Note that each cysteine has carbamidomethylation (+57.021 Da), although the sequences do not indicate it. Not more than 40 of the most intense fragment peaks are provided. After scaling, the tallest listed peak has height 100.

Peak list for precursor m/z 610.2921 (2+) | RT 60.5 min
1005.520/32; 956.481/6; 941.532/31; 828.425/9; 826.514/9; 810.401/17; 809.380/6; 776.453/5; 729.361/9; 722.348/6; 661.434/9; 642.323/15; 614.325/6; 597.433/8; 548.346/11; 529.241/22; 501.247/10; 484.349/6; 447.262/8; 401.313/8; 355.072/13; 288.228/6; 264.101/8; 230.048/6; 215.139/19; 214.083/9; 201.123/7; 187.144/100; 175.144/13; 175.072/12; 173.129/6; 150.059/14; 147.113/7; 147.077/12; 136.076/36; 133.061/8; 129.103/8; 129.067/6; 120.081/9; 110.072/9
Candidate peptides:
1. LDYHISVQNM (prob. 0.99)
Modifications: none; Molecular formula: C53H82N14O17S; Share of listed intensity explained: 27%; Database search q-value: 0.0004; Protein's organism: Homo sapiens; Measured neutral mass: 1218.570 Da; Order not fixed by the main ion series: L1-H4
Explained peaks:
ion	m/z
imm. H	110.072
imm. Y	136.076
y1	150.059
a2	201.123
y2	264.101
a4	501.247
b4	529.241
b5	642.323
b6	729.361
b7	828.425
b8	956.481

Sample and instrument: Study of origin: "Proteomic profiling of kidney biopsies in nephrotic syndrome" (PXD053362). Species: Homo sapiens. Sample conditions: material: laser-microdissected kidney biopsy tissue (FFPE); clinical group: idiopathic nephrotic syndrome. The protein sample was treated with trypsin for digestion. These are HCD spectra acquired on Orbitrap Exploris 480.